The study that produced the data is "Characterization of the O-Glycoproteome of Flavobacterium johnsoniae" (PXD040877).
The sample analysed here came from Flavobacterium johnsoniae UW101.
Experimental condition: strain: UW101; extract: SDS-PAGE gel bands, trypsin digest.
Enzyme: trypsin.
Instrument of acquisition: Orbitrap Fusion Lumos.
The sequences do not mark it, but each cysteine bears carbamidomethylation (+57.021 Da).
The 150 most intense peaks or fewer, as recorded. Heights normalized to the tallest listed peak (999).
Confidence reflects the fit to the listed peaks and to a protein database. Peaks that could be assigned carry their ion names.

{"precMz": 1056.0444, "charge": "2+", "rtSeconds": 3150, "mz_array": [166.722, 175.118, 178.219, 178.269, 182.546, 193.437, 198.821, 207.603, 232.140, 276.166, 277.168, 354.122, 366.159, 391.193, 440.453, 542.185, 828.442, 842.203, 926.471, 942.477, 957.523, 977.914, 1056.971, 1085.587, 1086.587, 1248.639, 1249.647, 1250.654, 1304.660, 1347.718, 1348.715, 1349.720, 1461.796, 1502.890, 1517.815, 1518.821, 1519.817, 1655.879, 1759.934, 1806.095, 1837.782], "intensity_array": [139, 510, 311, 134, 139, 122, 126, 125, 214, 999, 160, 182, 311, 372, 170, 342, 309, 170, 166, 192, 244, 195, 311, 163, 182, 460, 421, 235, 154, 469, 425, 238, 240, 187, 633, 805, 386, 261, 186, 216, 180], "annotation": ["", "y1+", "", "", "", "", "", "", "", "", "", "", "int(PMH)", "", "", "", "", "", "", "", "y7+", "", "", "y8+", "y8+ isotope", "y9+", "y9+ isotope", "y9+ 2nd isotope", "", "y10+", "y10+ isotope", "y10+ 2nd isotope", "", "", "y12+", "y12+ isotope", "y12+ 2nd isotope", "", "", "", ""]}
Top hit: EVPMHGIVYQMYYLVLR
Match confidence: probable
Monoisotopic mass: 2110.0744 Da; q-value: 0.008; Order not fixed by the main ion series: E1-H5, G6-I7, M11-L16